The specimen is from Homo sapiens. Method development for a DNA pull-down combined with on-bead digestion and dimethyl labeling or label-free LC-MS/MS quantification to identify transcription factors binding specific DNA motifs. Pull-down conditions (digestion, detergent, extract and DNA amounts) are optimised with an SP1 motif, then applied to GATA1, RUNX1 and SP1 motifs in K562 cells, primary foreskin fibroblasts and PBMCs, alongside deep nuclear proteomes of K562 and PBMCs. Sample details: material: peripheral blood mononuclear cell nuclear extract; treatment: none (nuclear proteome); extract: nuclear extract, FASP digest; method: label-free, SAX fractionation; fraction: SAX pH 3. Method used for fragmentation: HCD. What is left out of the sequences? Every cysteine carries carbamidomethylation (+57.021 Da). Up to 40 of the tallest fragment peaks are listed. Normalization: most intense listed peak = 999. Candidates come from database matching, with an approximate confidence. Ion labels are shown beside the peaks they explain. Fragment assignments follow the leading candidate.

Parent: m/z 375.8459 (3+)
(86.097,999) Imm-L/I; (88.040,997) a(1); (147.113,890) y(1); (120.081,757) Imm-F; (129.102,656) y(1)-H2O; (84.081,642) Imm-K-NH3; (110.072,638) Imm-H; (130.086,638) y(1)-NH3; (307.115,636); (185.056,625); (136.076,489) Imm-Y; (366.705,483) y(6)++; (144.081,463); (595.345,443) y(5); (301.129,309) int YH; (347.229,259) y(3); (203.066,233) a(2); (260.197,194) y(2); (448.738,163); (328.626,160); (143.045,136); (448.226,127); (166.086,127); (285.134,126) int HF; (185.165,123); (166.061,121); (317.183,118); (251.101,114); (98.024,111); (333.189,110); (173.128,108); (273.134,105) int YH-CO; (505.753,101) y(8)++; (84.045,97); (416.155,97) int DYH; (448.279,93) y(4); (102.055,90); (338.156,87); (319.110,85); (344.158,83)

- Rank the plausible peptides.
  * DDYHFTSIK, 0.99

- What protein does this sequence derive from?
  Myeloid cell nuclear differentiation antigen (MNDA, P41218), residues 18 to 26.

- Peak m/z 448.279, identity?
  The peak at m/z 448.279 comes from y(4), that is, the last 4 residues (TSIK), charge 1+.

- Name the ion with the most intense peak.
  For m/z 86.097, the assignment is Imm-L/I: the immonium ion of leucine or isoleucine.

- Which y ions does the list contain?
  y1, y2, y3, y4, y5, y6 and y8.